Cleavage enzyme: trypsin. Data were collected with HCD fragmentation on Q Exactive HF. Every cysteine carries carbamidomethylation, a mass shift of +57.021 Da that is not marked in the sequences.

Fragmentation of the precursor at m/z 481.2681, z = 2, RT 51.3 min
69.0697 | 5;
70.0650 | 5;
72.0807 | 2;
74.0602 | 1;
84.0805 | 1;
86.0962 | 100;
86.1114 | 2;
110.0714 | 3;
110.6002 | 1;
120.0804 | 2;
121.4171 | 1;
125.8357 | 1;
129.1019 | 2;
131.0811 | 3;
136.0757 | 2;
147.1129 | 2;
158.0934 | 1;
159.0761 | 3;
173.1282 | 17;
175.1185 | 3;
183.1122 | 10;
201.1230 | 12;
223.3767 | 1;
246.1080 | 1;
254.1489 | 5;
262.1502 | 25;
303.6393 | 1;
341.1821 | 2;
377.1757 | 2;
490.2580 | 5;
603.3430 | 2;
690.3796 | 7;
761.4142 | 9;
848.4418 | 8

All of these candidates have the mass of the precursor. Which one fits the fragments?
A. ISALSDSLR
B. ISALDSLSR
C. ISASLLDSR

The answer is C. Tally of matched b and y ions: 6 for A, 6 for B and 9 for C.

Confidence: high
Peak annotations:
| m/z | ion |
|---|---|
| 86.0962 | immonium L/I |
| 131.0811 | internal SA-CO |
| 158.0934 | y1-NH3 |
| 159.0761 | internal SA |
| 173.1282 | a2 |
| 175.1185 | y1 |
| 183.1122 | b2-H2O |
| 201.1230 | b2 |
| 246.1080 | internal SAS |
| 254.1489 | b3-H2O |
| 262.1502 | y2 |
| 341.1821 | b4-H2O |
| 377.1757 | y3 |
| 490.2580 | y4 |
| 603.3430 | y5 |
| 690.3796 | y6 |
| 761.4142 | y7 |
| 848.4418 | y8 |